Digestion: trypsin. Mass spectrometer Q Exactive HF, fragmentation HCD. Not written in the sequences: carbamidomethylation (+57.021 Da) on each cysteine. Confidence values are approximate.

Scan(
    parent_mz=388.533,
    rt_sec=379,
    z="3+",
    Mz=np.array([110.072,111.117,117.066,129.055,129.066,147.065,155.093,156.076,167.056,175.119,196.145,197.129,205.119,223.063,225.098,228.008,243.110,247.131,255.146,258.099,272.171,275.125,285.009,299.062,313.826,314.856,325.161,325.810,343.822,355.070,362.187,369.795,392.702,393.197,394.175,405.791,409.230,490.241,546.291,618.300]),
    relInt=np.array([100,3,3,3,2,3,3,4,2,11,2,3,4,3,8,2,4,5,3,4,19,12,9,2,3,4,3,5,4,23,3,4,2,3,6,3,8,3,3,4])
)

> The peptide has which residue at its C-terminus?
Arginine, symbol R.

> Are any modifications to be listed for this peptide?
Yes. To be listed: cyclisation to pyroglutamate on the N-terminus.

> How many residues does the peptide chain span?
9 amino acid residues.

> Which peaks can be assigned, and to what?
175.12 is y1 | 272.17 is y2 | 409.23 is y3 | 205.12 is y3²⁺ | 546.29 is y4 | 313.83 is y7³⁺ | 490.24 is b4 | 618.30 is b5 | 255.15 is y2-NH3 | 393.20 is y6-NH3²⁺ | 197.13 is a2 | 247.13 is int HH-CO | 275.13 is int HH | 110.07 is immonium H

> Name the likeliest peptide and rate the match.
- [-17.0265]-QLHQQHHPR	99%